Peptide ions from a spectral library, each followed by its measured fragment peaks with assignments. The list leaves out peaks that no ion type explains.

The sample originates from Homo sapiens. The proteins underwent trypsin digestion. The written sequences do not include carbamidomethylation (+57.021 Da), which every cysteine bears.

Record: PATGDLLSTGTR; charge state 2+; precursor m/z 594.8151
141.10:52.3 a2
145.10:1.4 internal AT-CO
158.09:2.1 y1-NH3
159.08:2.0 internal TG
169.10:45.4 b2
173.09:3.6 internal AT
175.12:8.6 y1
201.12:1.9 internal LS
270.14:8.9 b3
274.10:5.0 internal TGD
286.14:1.2 internal GDL
309.15:1.3 b4-H2O
316.16:1.9 y3-NH3
327.17:1.8 b4
333.19:2.9 y3
345.14:1.5 internal ATGD
387.19:2.2 internal TGDL
424.18:6.2 b5-H2O
434.24:6.1 y4
442.19:8.7 b5
504.24:3.0 y5-NH3
521.27:29.1 y5
527.28:2.4 a6
555.28:2.0 b6
634.35:28.4 y6
747.44:38.5 y7
862.46:17.1 y8
901.47:1.5 y9-H2O
919.48:46.4 y9
1002.52:6.9 y10-H2O
1020.53:100.0 y10
1073.56:7.3 y11-H2O
1091.57:62.6 y11
1188.62:20.6 prec
Confidence: 0.99

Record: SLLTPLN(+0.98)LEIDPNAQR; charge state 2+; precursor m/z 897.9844
173.13:22.9 a2
175.12:14.9 y1
183.15:11.5 internal PL-CO
187.14:4.6 internal LT-CO
197.13:3.9 internal LT-H2O
201.12:34.4 b2
211.14:7.9 internal PL
212.10:6.0 internal PN
215.14:19.3 internal LT
227.18:4.0 internal LL
314.21:19.2 b3
326.17:19.2 internal PLN(+0.98)
415.26:15.2 b4
568.29:9.9 internal PLN(+0.98)LE
585.31:94.8 y5
700.34:24.7 y6
813.42:19.9 y7
942.46:24.6 y8
1055.55:34.0 y9
1170.57:36.3 y10
1283.65:8.9 y11
1363.68:5.5 y12-NH3
1380.71:100.0 y12
1481.75:9.1 y13
Confidence: 0.99

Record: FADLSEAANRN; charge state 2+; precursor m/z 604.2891
120.08:100.0 imm F
191.12:30.2 a2
219.11:26.6 b2
334.14:56.1 b3
474.24:9.4 y4
545.28:26.7 y5
674.32:32.4 y6
744.33:7.6 y7-NH3
761.35:78.0 y7
857.42:7.2 y8-NH3
874.44:28.6 y8
989.47:59.5 y9
1060.51:18.2 y10
Confidence: 0.99